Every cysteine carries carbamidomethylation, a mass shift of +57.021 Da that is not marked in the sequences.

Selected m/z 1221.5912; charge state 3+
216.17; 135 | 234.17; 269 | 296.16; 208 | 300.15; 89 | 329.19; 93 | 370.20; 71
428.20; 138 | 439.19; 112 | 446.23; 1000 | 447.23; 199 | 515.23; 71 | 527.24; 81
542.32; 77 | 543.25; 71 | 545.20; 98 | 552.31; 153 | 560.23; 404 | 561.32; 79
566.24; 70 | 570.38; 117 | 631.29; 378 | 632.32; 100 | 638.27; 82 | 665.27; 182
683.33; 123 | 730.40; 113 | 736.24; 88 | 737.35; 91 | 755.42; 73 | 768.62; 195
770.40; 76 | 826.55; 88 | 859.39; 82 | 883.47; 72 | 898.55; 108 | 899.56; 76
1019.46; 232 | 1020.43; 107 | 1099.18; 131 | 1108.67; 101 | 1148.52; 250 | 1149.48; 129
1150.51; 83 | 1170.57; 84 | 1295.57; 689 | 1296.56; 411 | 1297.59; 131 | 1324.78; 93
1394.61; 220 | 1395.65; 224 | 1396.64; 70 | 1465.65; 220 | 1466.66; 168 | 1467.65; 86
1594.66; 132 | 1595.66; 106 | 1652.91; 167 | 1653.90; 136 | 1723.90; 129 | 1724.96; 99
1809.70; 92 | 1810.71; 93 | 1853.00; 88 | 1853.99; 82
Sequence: LTVAGGAISKPLTDQTVAESQEAVFECEVANPDSK via the M+1 peak (0.55) or LTVAGGAISKPLTDQTVAESQ(deam)EAVFECEVANPDSK (0.15) or LTVAGGAISKPLTDQ(deam)TVAESQEAVFECEVANPDSK (0.15)
Source protein: Titin (TTN, Q8WZ42)
Position in protein: 2615-2649
Organism: Homo sapiens
Peak identities under the best match:
ion	m/z
y2-H2O+	216.17
y2+	234.17
b3-H2O+	296.16
y4-H2O+	428.20
y4+	446.23
y4+ M+1	447.23
b7-H2O+	552.31
y5+	560.23
y5+ M+1	561.32
b7+	570.38
y6+	631.29
y6+ M+1	632.32
b8+	683.33
y7+	730.40
b9+	770.40
y8+	859.39
b10+	898.55
b10+ M+1	899.56
y9+	1019.46
y9+ M+1	1020.43
b22++	1099.18
b12+	1108.67
y10+	1148.52
y10+ M+1	1149.48
y11+	1295.57
y11+ M+1	1296.56
b14+	1324.78
y12+	1394.61
y12+ M+1	1395.65
y13+	1465.65
y14+	1594.66
y14+ M+1	1595.66
b17+	1652.91
b17+ M+1	1653.90
b18+	1723.90
b18+ M+1	1724.96
y16+	1809.70
y16+ M+1	1810.71
b19+	1853.00
b19+ M+1	1853.99

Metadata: Sample source (organism): Homo sapiens. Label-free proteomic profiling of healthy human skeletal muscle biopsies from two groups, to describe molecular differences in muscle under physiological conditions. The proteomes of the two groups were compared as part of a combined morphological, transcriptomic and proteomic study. Sample details: material: skeletal muscle biopsy; clinical group: healthy (no neuromuscular disorder); extract: whole tissue protein lysate, tryptic digest. The enzyme used for digestion was trypsin. Fragment spectra were generated by HCD and measured on Orbitrap Fusion Lumos. The fragment scans are low resolution (about ±0.5 m/z).